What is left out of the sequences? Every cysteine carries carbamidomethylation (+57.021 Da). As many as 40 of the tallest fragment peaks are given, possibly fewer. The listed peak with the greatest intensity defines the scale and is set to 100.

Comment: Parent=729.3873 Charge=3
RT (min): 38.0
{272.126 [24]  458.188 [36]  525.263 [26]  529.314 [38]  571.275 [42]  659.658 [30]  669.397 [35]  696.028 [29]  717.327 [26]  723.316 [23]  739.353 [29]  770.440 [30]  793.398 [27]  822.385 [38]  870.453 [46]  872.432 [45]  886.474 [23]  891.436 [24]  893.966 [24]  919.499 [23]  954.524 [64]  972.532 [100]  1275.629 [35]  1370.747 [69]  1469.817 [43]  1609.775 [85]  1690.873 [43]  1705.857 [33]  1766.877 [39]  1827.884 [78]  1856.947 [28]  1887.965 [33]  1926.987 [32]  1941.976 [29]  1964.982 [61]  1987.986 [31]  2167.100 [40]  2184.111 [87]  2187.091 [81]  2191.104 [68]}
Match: VVINKDTTTIIDGVGEEAAIQ, strong
Chemical formula: C94H160N24O35
Precursor mass error: -3.5 ppm
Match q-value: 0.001
From protein: Chaperonin GroEL (groEL, P0A6F7)
Protein positions: 323-343
Neutral mass: 2185.140 Da
Cleavage: one end was not made by the enzyme
Residues the ladder does not order: I3-D6, I10-G13, G15-A19, I20-Q21
Peaks accounted for:
669.397	b6
717.327	y7
770.440	b7
872.432	y17-NH3++
954.524	b9-H2O
972.532	b9
1370.747	b13
1469.817	b14
1856.947	y18-H2O
1926.987	b19
1987.986	y19

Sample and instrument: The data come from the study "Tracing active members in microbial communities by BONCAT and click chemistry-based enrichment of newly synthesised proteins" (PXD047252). Species listed for the study: Saccharomyces cerevisiae and Escherichia coli str. K-12 substr. W3110. Experimental condition: extract: newly synthesised protein eluate (amino acid-blocked streptavidin beads). The digest was prepared with trypsin. What were the spectra measured on? Bruker Daltonics timsTOF series.